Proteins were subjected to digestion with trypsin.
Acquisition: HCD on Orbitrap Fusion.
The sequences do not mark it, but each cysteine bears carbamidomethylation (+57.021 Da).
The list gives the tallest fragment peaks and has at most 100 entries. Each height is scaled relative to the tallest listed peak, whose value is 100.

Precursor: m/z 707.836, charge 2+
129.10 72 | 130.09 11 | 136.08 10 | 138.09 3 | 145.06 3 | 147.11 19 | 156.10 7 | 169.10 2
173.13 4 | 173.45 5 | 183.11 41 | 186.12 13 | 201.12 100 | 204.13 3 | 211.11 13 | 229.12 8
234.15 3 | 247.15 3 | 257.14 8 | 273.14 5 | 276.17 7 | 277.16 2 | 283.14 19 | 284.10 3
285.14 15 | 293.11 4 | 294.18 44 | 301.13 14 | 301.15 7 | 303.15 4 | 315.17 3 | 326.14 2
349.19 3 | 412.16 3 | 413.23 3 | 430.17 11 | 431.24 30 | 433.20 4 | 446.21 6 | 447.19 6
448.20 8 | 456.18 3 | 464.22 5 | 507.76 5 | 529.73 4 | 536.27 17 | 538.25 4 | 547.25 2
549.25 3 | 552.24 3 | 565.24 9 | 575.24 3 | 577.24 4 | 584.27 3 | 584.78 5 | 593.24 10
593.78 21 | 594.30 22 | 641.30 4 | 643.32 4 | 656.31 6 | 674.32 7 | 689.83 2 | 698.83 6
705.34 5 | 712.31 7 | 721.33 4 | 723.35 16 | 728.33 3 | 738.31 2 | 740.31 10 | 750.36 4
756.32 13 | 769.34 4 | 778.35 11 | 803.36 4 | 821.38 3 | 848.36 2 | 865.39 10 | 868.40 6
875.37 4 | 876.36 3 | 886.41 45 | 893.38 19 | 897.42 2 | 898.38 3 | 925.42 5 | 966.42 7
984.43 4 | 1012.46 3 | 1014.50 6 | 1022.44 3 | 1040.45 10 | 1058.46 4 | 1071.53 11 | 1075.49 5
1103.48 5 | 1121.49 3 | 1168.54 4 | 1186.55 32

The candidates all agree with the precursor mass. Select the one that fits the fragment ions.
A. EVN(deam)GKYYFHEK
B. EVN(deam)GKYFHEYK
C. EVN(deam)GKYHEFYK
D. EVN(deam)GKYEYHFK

EVN(deam)GKYEYHFK, labeled D. The b and y ions that match come to 11 for A, 11 for B, 11 for C and 16 for D.

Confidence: 0.99
Annotated peaks: a2 201.12 | y1-H2O 129.10 | y6 886.41 | y2 294.18 | y9 1186.55 | y3 431.24 | y4 594.30 | y9++ 593.78 | y1 147.11 | y8++ 536.27 | y5 723.35 | internal-HF 285.14 | internal-YH 301.13 | internal-GK 186.12 | b2-H2O 211.11 | y1-NH3 130.09 | y8 1071.53 | internal-EYH 430.17 | imm Y 136.08 | b2 229.12 | internal-HF-CO 257.14 | internal-YHF 448.20 | b8-H2O 966.42 | y2-H2O 276.17 | internal-N(deam)GK 301.15 | b6-H2O 674.32 | precursor-H2O++ 698.83 | y6-H2O 868.40 | y7 1014.50 | internal-YH-CO 273.14 | internal-N(deam)GKY 464.22 | y9-H2O++ 584.78 | b9-H2O 1103.48 | y7++ 507.76 | y5-H2O 705.34 | y9-H2O 1168.54 | internal-YE 293.11 | y10++ 643.32 | b7-H2O 803.36 | internal-EYHF 577.24 | b8 984.43 | b9 1121.49 | b9-H2O++ 552.24 | internal-KYEY 584.27 | internal-GKY 349.19 | internal-YEY 456.18 | y3-H2O 413.23 | internal-EYH-H2O 412.16 | y2-NH3 277.16 | b3-H2O 326.14